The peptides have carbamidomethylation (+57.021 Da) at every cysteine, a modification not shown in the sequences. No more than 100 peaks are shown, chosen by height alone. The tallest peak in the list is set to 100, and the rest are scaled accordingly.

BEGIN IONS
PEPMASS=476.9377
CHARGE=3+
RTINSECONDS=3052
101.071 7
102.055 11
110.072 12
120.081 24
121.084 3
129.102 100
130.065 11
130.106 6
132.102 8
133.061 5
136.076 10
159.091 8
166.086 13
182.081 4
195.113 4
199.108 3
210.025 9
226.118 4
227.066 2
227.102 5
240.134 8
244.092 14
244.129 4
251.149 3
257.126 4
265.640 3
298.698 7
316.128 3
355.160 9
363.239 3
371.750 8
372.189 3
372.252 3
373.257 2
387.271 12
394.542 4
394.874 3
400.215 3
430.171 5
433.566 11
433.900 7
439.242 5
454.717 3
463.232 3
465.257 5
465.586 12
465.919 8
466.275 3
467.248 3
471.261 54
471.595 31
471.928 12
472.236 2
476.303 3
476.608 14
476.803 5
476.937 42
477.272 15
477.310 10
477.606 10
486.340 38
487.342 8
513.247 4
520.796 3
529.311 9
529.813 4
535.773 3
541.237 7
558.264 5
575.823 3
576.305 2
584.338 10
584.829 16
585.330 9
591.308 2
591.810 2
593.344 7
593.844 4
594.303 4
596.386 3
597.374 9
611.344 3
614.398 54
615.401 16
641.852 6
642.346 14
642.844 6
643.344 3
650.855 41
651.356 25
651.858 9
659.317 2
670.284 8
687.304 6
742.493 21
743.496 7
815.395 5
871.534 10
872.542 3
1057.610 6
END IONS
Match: KDQWEKQVRVL - firm
Calculated mass: 1427.7885 Da | Precursor mass error: +1.9 ppm | Explained intensity: 65% | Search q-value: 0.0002 | Organism: Homo sapiens | Stretches of unproven order: R9-V10
Identified fragments: immonium Q at 101.071 | immonium E at 102.055 | y1+ at 132.102 | immonium W at 159.091 | b2-H2O+ at 226.118 | b2-NH3+ at 227.102 | int(DQ) at 244.092 | b2+ at 244.129 | int(WE) at 316.128 | b3-NH3+ at 355.160 | y6-NH3++ at 363.239 | y6++ at 371.750 | b3+ at 372.189 | y6++ isotope at 372.252 | y3+ at 387.271 | int(DQW) at 430.171 | b7-H2O++ at 463.232 | prec-NH3+++ at 471.261 | prec-NH3+++ isotope at 471.595 | prec-NH3+++ 2nd isotope at 471.928 | b7++ at 472.236 | prec+++ at 476.937 | prec+++ isotope at 477.272 | prec+++ 2nd isotope at 477.606 | y4+ at 486.340 | y4+ isotope at 487.342 | y8-NH3++ at 520.796 | y8++ at 529.311 | y8++ isotope at 529.813 | b4-NH3+ at 541.237 | b4+ at 558.264 | y9-H2O++ at 584.338 | y9-NH3++ at 584.829 | y9-NH3++ isotope at 585.330 | b9-NH3++ at 591.308 | b9-NH3++ isotope at 591.810 | y9++ at 593.344 | y9++ isotope at 593.844 | y5-NH3+ at 597.374 | y5+ at 614.398 | y5+ isotope at 615.401 | y10-H2O++ at 641.852 | y10-NH3++ at 642.346 | y10-NH3++ isotope at 642.844 | y10-NH3++ 2nd isotope at 643.344 | y10++ at 650.855 | y10++ isotope at 651.356 | y10++ 2nd isotope at 651.858 | a5+ at 659.317 | b5-NH3+ at 670.284 | b5+ at 687.304 | y6+ at 742.493 | y6+ isotope at 743.496 | b6+ at 815.395 | y7+ at 871.534 | y7+ isotope at 872.542 | y8+ at 1057.610

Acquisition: The sample is from Homo sapiens. Conditions of this sample: material: prefrontal cortex, sarkosyl-insoluble filament extract; clinical group: FTLD-TDP type C; extract: sarkosyl-insoluble, chymotrypsin digest; fraction: 3. Proteolysis: chymotrypsin. Spectra were acquired by HCD fragmentation; the instrument was Q Exactive Plus.